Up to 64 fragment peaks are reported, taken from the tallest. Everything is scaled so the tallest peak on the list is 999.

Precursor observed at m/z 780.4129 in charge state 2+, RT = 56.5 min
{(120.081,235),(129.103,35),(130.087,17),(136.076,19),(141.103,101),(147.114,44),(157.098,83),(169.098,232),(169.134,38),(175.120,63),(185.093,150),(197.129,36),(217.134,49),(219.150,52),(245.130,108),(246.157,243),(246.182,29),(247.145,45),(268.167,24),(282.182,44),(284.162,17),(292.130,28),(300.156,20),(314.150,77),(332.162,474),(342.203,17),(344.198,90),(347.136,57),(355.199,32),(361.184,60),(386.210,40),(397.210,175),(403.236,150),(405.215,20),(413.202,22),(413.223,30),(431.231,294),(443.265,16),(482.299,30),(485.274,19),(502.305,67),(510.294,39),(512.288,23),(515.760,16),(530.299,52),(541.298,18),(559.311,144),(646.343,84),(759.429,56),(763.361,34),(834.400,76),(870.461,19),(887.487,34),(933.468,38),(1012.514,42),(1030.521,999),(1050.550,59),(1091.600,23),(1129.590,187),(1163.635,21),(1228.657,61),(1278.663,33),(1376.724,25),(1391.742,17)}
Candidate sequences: {"SPFVVPVASLSDDAR": "99%"}
Mods: none | Molecular formula: C69H110N18O23 | Monoisotopic mass: 1558.7991 Da | Bonds covered: 10 of 14 | From protein: Filamin-C (FLNC, Q14315) | Location: 2395-2409 | Taxon: Homo sapiens | Order taken from the database: S1-P2, S9-D12
What each peak is: 1030.521 y10, 332.162 b3, 431.231 b4, 246.157 y2, 120.081 F immonium, 1129.590 y11, 185.093 b2, 403.236 a4, 245.130 int PF, 344.198 int PFV, 157.098 a2, 314.150 b3-H2O, 834.400 y8, 502.305 a5, 175.120 y1, 1228.657 y12, 361.184 y3, 219.150 int FV-CO, 530.299 b5, 217.134 int PF-CO, 247.145 int FV, 1012.514 y10-H2O, 933.468 y9, 169.134 int VP-CO, 197.129 int VP, 763.361 y7, 355.199 int PVAS, 413.223 b4-H2O, 268.167 int PVA, 512.288 b5-H2O, 515.760 y10²⁺, 443.265 int PFVV

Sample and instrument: The sample originates from Homo sapiens. Experimental condition: clinical group: histologically normal; time: adult; material: heart; extract: basic reversed-phase peptide fractionation; method: basic reversed-phase fractionation, LTQ Orbitrap Velos; fraction: 19. Fragmentation: HCD.